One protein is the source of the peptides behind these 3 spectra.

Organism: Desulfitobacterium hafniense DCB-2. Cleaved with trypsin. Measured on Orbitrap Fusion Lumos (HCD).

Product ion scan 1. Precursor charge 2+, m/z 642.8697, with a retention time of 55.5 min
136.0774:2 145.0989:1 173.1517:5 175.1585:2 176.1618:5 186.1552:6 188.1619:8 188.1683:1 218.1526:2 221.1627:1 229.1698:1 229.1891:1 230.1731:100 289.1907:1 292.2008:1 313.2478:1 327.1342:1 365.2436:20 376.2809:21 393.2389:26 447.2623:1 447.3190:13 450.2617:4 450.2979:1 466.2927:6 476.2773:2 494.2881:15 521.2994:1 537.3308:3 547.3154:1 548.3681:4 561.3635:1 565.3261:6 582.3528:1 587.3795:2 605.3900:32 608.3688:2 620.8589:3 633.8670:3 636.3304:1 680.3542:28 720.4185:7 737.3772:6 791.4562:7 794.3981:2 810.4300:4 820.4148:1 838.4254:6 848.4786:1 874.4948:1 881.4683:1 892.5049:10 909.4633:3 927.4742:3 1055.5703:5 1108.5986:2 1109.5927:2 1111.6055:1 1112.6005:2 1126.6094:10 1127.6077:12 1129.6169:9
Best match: [TMT6plex]-YTADGTAK[TMT6plex]
P(correct): 0.99
Lower-ranked matches: -
What each peak is: 136.08 Y immonium, 230.17 tag ion, 365.24 a1, 376.28 y1, 393.24 b1, 447.32 y2, 466.29 a2, 476.28 b2-H2O, 494.29 b2, 537.33 a3, 547.32 b3-H2O, 548.37 y3, 565.33 b3, 587.38 y4-H2O, 605.39 y4, 633.87 prec-H2O²⁺, 680.35 b4, 720.42 y5, 737.38 b5, 791.46 y6, 810.43 a6, 820.41 b6-H2O, 838.43 b6, 874.49 y7-H2O, 881.47 a7, 892.50 y7, 909.46 b7

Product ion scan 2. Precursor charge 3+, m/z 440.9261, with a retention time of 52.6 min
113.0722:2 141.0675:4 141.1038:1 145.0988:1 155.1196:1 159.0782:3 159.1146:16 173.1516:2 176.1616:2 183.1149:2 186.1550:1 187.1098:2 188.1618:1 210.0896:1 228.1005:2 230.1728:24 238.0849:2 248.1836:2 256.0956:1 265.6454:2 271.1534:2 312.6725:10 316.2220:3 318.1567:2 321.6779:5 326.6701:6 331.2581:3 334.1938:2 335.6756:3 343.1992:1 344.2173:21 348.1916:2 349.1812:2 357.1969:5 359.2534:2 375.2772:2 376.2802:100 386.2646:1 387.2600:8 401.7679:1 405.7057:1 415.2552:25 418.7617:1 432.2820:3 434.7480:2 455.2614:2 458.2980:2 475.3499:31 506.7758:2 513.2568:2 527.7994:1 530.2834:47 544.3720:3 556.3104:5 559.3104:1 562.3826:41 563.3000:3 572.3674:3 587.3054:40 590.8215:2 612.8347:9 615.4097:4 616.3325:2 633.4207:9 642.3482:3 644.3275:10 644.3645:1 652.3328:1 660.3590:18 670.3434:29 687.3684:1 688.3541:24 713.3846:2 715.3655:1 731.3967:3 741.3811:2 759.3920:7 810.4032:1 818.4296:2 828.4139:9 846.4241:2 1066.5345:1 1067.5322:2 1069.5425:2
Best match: [TMT6plex]-NADGTASVK[TMT6plex]
P(correct): 0.99
Lower-ranked matches: -
What each peak is: 141.07 GT-H2O internal, 159.08 GT internal, 159.11 SV-CO internal, 187.11 SV internal, 230.17 tag ion, 316.22 a1, 344.22 b1, 359.25 y1-NH3, 376.28 y1, 387.26 a2, 415.26 b2, 475.35 y2, 513.26 b3-NH3, 530.28 b3, 544.37 y3-H2O, 559.31 a4, 562.38 y3, 587.31 b4, 615.41 y4-H2O, 633.42 y4, 660.36 a5, 670.34 b5-H2O, 688.35 b5, 731.40 a6, 741.38 b6-H2O, 759.39 b6, 818.43 a7, 828.41 b7-H2O, 846.42 b7

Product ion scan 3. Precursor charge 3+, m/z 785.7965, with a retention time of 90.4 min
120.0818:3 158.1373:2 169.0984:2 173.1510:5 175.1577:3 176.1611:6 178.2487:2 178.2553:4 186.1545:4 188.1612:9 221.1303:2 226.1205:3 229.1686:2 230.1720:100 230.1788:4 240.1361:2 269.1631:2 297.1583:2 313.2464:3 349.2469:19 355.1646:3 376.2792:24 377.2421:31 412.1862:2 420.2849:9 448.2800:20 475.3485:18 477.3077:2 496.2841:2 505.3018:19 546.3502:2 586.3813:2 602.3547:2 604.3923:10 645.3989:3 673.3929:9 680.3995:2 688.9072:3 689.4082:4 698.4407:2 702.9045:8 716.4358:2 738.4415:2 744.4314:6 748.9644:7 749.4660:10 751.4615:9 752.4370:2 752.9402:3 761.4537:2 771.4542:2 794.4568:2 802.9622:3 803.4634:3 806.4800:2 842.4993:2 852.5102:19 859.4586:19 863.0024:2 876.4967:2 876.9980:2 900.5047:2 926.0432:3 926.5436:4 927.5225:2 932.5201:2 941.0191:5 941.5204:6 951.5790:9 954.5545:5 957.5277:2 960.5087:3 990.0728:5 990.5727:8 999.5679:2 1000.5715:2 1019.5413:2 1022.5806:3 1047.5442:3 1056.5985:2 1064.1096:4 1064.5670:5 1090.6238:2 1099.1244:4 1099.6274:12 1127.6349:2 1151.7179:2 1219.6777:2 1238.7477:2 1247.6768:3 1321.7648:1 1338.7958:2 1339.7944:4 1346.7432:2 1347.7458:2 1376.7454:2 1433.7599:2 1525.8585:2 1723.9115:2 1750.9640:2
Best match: [TMT6plex]-FAGPAADTSK[TMT6plex]VTFEVK[TMT6plex]
P(correct): 0.99
Lower-ranked matches: -
What each peak is: 120.08 F immonium, 169.10 PA internal, 226.12 AGP internal, 230.17 tag ion, 240.14 PAA internal, 297.16 AGPA internal, 349.25 a1, 355.16 PAAD internal, 376.28 y1, 377.24 b1, 420.28 a2, 448.28 b2, 475.35 y2, 477.31 a3, 505.30 b3, 546.35 TSK[TMT6plex] internal, 586.38 y3-H2O, 602.35 b4, 604.39 y3, 645.40 a5, 673.39 b5, 698.44 y8²⁺, 702.90 b10²⁺, 716.44 a6, 744.43 b6, 748.96 y9²⁺, 749.47 y9²⁺ M+1, 751.46 y4, 752.44 b11²⁺, 752.94 b11²⁺ M+1, 794.46 b12-NH3²⁺, 802.96 b12²⁺, 803.46 b12²⁺ M+1, 806.48 y10²⁺, 852.51 y5, 859.46 b7, 876.50 b13²⁺, 877.00 b13²⁺ M+1, 926.04 y13²⁺, 926.54 y13²⁺ M+1, 941.02 b14²⁺, 941.52 b14²⁺ M+1, 951.58 y6, 954.55 y14²⁺, 960.51 b8, 990.07 y15²⁺, 990.57 y15²⁺ M+1, 1019.54 a9, 1047.54 b9

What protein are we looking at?
Putative cell wall binding repeat 2-containing protein (Dhaf_4483, B8FWI6).

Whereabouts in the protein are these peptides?
FAGPAADTSKVTFEVK (327-342), NADGTASVK (680-688), YTADGTAK (1055-1062).

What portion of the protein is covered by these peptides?
The covered part amounts to 33 of 1135 residues (3%).